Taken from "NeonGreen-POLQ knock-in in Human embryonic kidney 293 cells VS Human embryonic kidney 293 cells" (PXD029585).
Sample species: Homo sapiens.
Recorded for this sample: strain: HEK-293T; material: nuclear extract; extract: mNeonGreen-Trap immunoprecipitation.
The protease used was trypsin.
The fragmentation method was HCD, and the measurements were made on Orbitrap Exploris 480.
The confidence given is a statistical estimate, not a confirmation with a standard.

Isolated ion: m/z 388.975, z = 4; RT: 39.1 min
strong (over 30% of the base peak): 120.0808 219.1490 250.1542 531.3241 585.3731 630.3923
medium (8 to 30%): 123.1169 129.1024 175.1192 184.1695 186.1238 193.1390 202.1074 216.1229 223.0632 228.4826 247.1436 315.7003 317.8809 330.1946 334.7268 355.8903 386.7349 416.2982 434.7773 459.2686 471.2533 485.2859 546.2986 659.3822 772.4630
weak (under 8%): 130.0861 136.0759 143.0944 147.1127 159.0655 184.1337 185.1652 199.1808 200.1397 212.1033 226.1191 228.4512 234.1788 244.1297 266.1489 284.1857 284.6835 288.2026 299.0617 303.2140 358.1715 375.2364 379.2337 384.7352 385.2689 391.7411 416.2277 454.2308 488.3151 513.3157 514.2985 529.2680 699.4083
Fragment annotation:
175.1192  y_1
226.1191  b_2-H2O
244.1297  b_2
303.2140  y_2
330.1946  y_5++
358.1715  b_3
386.7349  y_6++
454.2308  b_4-NH3
471.2533  b_4
529.2680  y_4-NH3
546.2986  y_4
659.3822  y_5
772.4630  y_6
ID: DKNLPNVIINEKR (0.99)
Molecular formula: C67H117N21O21
Calculated mass: 1551.8733 Da
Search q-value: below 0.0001
Species: Homo sapiens
Neutral mass: 1551.871 Da
Order not shown by the fragments: D1-K2, P5-V7, N10-E11